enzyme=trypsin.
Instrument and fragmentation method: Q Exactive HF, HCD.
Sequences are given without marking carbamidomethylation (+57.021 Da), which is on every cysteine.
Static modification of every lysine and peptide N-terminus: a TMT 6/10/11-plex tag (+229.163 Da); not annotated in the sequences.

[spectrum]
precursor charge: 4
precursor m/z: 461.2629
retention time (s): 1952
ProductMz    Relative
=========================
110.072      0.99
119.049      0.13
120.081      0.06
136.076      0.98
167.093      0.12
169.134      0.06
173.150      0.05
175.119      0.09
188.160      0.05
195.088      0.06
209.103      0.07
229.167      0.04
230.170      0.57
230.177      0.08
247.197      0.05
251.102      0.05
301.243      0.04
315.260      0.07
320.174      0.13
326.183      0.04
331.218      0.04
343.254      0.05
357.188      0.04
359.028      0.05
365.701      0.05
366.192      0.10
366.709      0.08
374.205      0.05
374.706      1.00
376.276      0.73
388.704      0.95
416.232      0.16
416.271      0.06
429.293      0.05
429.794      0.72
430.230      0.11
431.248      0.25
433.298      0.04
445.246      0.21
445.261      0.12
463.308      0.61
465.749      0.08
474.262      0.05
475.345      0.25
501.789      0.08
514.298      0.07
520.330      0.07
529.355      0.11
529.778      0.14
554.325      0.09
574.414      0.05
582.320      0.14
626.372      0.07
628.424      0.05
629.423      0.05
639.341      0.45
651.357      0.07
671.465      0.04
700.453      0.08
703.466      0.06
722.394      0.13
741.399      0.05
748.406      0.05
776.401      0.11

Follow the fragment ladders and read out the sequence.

The neutral mass of the precursor (m/z 461.2629, 4+) is 1841.022 Da.

y series, read from the C-terminus, beginning at water plus a proton (19.018):
y1 376.276: +357.258 = K(+229.16)
y2 463.308: +87.032 = S
y3 626.372: +163.064 = Y
y4 741.399: +115.027 = D
Difference between MH+ and the last y ion: 1100.63 = a gap, left open

We read the b series from the N-terminus, starting from a proton (1.007):
b1 331.218: +330.211 = T with the terminal +229.16
b2 445.261: +114.043 = N
b3 582.320: +137.059 = H
b4 639.341: +57.021 = G
b5 776.401: +137.060 = H

b 776.401 plus y 741.399 differs from the neutral mass plus two protons by 325.24 = a gap, left open

Combined: TNHGH{325.24}DYSK. These steps give only the mass of each gap.

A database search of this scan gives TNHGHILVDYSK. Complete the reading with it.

325.24: ILV, 325.237 by calculation
Whole peptide: calculated 1841.020 Da, measured 1841.022.

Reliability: secure, 99%
Peak identities: 376.276 = y1 +K | 463.308 = y2 +S | 626.372 = y3 +Y | 741.399 = y4 +D | 331.218 = b1 +T | 445.261 = b2 +N | 582.320 = b3 +H | 639.341 = b4 +G | 320.174 = b4++ | 776.401 = b5 +H | 388.704 = b5++ | 445.246 = b6++ +I | 501.789 = b7++ +L | 554.325 = a3 | 748.406 = a5 | 167.093 = internal HG-CO | 195.088 = internal HG | 251.102 = internal YS | 110.072 = imm H | 136.076 = imm Y | 230.170 = whole tag